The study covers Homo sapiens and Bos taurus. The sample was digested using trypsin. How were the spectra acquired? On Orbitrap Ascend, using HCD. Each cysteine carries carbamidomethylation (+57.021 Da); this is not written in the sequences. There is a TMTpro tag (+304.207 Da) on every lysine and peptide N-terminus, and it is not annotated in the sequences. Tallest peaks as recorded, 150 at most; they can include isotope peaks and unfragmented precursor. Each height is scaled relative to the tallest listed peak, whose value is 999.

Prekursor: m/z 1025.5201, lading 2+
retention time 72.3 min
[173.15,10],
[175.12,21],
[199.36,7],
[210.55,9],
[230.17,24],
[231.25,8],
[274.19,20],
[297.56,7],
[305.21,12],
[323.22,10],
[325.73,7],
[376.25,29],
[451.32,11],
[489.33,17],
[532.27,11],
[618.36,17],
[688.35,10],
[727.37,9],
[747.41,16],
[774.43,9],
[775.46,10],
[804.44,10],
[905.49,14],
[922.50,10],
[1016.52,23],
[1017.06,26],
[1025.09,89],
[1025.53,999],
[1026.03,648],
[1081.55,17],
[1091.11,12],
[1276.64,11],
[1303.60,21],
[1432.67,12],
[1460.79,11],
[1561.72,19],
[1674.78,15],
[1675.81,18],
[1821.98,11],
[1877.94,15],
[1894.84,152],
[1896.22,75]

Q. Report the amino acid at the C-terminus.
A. Arginine, i.e. R.

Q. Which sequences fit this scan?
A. AIEEGTLEEIEEEVR
Conf.: 0.99

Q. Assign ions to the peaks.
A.
y1 175.12
y2 274.19
cleaved tag 305.21
b1 376.25
b2 489.33
y4 532.27
b3 618.36
b4 747.41
b5 804.44
b6 905.49
precursor-H2O^2+ 1016.52
b9 1276.64
y12 1432.67
y13 1561.72
y14 1674.78

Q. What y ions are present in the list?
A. y1, y2, y4, y12, y13 and y14.